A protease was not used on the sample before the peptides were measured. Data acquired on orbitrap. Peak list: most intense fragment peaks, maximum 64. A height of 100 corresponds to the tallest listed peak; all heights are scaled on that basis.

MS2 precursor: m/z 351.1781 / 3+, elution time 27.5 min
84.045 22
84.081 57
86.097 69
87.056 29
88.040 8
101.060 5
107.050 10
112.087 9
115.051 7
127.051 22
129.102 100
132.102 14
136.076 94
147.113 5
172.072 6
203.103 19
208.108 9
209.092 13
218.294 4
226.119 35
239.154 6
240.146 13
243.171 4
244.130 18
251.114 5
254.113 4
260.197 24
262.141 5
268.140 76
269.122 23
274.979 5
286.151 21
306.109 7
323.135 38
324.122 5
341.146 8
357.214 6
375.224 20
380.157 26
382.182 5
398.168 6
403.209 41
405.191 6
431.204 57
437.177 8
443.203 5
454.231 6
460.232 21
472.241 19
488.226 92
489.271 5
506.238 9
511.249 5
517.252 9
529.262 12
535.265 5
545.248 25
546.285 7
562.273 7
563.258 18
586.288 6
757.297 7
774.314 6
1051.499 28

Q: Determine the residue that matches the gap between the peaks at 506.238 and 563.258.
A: The separation is 57.020, consistent with glycine (G) at residue mass 57.021.

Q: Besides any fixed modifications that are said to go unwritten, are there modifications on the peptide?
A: No.

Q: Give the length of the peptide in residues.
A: Length: 9 residues.

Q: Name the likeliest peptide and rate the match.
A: ERYGGNDKI [confident, 99%]

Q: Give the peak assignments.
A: y1 132.102, y2 260.197, y3 375.224, y4 489.271, y5 546.285, b2 286.151, b4 506.238, b5 563.258, y2-NH3 243.171, y3-H2O 357.214, y4-NH3 472.241, y5-NH3 529.262, y6-NH3 586.288, b2-H2O 268.140, b2-NH3 269.122, b3-H2O 431.204, b4-H2O 488.226, b5-H2O 545.248, b7-H2O 774.314, a5 535.265, internal GG 115.051, internal GN 172.072, internal DK 244.130, imm(E-H2O) 84.045, imm(K-NH3) 84.081, imm(L/I) 86.097, imm(N) 87.056, imm(D) 88.040, imm(R-NH3) 112.087, imm(Y) 136.076

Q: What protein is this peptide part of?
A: Intracellular hyaluronan-binding protein 4 (HABP4, Q5JVS0), residues 217 to 225.

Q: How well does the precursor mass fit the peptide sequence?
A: Theory gives m/z 351.1771; the error is then +2.9 ppm.